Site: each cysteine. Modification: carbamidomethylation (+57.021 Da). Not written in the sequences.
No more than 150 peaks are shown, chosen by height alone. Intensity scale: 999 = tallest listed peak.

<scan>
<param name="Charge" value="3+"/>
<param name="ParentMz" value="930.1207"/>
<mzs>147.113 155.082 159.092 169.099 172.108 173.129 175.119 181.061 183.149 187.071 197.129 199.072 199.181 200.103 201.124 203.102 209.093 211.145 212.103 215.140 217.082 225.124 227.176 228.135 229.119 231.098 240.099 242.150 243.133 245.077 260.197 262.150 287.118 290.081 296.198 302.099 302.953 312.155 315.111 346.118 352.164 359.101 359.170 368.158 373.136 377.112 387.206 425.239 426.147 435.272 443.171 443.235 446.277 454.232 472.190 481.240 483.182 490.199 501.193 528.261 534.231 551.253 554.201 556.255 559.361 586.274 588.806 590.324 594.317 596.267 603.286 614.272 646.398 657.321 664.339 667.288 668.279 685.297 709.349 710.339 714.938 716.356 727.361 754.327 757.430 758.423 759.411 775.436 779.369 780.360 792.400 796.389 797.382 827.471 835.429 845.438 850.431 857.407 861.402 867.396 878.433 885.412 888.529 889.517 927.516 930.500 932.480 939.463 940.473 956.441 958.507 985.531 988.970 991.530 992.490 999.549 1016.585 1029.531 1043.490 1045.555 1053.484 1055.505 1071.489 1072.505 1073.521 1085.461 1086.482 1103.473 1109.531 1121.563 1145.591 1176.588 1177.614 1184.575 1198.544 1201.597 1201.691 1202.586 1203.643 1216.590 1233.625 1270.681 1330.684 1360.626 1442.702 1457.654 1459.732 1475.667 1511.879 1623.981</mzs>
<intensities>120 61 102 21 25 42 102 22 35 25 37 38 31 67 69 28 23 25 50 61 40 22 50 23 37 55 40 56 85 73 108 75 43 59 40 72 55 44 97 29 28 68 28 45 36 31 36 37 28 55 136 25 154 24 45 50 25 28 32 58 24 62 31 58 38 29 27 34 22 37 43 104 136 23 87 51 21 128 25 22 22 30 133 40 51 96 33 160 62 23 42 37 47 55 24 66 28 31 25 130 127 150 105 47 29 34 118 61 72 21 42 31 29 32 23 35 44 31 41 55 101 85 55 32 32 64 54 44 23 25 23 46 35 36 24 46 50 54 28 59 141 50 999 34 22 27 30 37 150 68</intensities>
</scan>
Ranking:
- DEGAQLLCESLLEPGCQLESLWIK - near certain, 99%
Molecular formula: C121H194N30O41S2; Precursor error: -2.0 ppm; Bond coverage: 19 of 23; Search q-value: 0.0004; Source protein: Ribonuclease inhibitor (Rnh1, A0A061IDQ0); Neutral mass: 2787.340 Da
Peaks accounted for: 147.113 = y1; 155.082 = int(PG); 159.092 = imm(W); 172.108 = int(AQ-CO); 173.129 = int(SL-CO); 187.071 = int(EG); 199.181 = int(LL-CO); 200.103 = int(AQ); 201.124 = int(SL); 215.140 = int(LE-CO); 217.082 = a2; 225.124 = int(LE-H2O); 227.176 = int(LL); 242.150 = int(QL); 243.133 = int(LE); 245.077 = b2; 260.197 = y2; 290.081 = int(CE); 302.099 = b3; 315.111 = int(PGC); 346.118 = int(GCQ); 359.101 = int(CES-H2O); 373.136 = b4; 377.112 = int(CES); 387.206 = int(LLC); 443.171 = int(PGCQ); 446.277 = y3; 483.182 = b5-H2O; 490.199 = int(LCES); 501.193 = b5; 556.255 = int(PGCQL); 559.361 = y4; 588.806 = y9^2; 596.267 = b6-H2O; 614.272 = b6; 646.398 = y5; 685.297 = int(PGCQLE); 709.349 = b7-H2O; 710.339 = b7-NH3; 727.361 = b7; 757.430 = y6-H2O; 775.436 = y6; 888.529 = y7; 999.549 = y8-NH3; 1016.585 = y8; 1085.461 = b10-H2O; 1103.473 = b10; 1198.544 = b11-H2O; 1216.590 = y10-NH3; 1233.625 = y10; 1330.684 = y11; 1442.702 = y12-NH3; 1459.732 = y12

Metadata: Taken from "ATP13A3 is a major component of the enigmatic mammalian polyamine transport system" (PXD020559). The sample was taken from Cricetulus griseus. The sample: strain: CHO cells; material: cells; extract: membrane fraction. The protein sample was treated with trypsin for digestion. Data acquired on Q Exactive HF. Fragment m/z values are singly charged equivalents where a charge could be assigned, and as recorded otherwise.